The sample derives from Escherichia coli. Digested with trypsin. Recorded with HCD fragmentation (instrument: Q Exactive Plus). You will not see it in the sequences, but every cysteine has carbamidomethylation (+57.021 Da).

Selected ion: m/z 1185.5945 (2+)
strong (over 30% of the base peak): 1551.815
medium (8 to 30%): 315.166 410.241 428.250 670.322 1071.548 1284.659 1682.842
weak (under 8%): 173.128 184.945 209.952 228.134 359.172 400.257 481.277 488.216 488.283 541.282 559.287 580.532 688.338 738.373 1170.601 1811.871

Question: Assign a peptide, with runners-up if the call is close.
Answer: SINLMEMPGLNVGYLSYNVQK, probability 0.99

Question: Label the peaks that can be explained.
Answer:
| m/z | ion |
|---|---|
| 1551.815 | y14 |
| 315.166 | b3 |
| 1682.842 | y15 |
| 428.250 | b4 |
| 1284.659 | y11 |
| 1071.548 | y9 |
| 670.322 | b6-18 |
| 410.241 | b4-18 |
| 488.216 | int NLME |
| 688.338 | b6 |
| 481.277 | int PGLNV |
| 738.373 | y6 |
| 1811.871 | y16 |
| 228.134 | int IN |
| 488.283 | y4 |
| 541.282 | b5-18 |
| 559.287 | b5 |
| 400.257 | a4 |
| 173.128 | a2 |
| 1170.601 | y10 |
| 359.172 | int NLM |

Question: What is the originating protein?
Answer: Dipeptide-binding protein (dppA, P23847), residues 281 to 301.

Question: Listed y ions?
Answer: y4, y6, y9, y10, y11, y14, y15 and y16.

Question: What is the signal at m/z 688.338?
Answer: That peak, m/z 688.338, is b6: the first 6 residues (SINLME), charge 1+.

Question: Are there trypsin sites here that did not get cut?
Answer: It has none.